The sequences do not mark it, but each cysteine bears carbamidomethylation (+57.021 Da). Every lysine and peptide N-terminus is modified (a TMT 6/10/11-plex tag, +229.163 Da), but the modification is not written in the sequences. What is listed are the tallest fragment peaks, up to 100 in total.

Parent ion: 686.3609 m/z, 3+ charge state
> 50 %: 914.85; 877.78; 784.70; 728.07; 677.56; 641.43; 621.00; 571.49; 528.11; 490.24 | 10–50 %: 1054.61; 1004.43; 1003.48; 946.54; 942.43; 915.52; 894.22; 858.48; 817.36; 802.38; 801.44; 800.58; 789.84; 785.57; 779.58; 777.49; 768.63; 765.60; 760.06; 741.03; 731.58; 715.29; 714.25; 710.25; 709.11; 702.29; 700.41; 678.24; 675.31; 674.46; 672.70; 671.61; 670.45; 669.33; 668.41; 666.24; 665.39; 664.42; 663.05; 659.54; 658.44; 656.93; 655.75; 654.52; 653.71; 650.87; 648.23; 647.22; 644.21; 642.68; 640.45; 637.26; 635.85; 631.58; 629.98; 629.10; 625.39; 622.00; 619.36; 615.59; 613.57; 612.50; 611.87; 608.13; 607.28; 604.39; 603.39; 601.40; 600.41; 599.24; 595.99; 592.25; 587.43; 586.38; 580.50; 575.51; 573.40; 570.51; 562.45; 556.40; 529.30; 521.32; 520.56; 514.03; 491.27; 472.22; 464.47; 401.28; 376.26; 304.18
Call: GQLICGPVGEDVLWER - secure
Elemental formula: C88[13C]4H146N23[15N]O27S; Theoretical neutral mass: 2056.0615 Da; Matched intensity: 38%; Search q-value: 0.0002
Annotated peaks: 304.18 y2; 490.24 y3; 491.27 y3 iso1; 528.11 b8++ or b3; 556.40 b9++; 600.41 y10++; 603.39 y4; 611.87 b10-H2O++; 621.00 b10++; 629.10 y11++; 641.43 b4; 702.29 y5; 709.11 y12++; 728.07 b12++; 765.60 y13++; 784.70 b13++; 801.44 b5; 802.38 b5 iso1; 817.36 y6; 858.48 b6; 877.78 b14++; 946.54 y7; 1003.48 y8; 1004.43 y8 iso1; 1054.61 b8

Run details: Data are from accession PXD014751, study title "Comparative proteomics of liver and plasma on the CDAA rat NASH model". The sample under study is from Rattus norvegicus. The sample: strain: Han Wistar (RjHan:WI); time: 12 weeks on diet; diet: CDAA and CSAA animals mixed in one TMT plex. Peptides were generated by digestion with trypsin. For these measurements the instrument was Orbitrap Fusion Lumos and fragmentation was done by CID. Fragment m/z values are accurate only to about 0.5.